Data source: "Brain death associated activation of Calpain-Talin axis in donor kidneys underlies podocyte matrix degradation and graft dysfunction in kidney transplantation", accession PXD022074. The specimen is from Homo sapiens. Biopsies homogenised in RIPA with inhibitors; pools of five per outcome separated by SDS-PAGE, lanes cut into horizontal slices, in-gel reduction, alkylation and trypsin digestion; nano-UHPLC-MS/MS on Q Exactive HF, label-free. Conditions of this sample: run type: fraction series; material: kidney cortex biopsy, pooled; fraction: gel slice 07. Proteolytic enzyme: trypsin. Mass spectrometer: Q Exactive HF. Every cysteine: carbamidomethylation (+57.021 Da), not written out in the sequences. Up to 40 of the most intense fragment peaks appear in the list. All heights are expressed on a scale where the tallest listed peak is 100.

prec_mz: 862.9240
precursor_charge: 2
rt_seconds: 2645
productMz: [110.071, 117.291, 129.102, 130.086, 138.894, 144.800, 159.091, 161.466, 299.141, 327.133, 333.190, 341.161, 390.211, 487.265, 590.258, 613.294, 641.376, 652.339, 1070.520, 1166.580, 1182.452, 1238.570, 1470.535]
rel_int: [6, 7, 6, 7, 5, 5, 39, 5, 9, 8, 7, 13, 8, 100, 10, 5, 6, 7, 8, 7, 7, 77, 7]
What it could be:
* YYIADRLNNDPGWK - 0.90
Elemental formula: C79H113N21O23
Precursor mass error: +0.9 ppm
Intensity explained: 77%
Protein: 5'-3' exoribonuclease 2 (XRN2, Q9H0D6)
Species: Homo sapiens
Observed mass: 1723.833 Da
Order taken from the database: I3-D10, W13-K14
Peak identities: y4 at 487.27; b10 at 1238.57; W immonium at 159.09; internal-PGW at 341.16; a2 at 299.14; b2 at 327.13; y3 at 390.21; y2 at 333.19; y1-NH3 at 130.09; y1-H2O at 129.10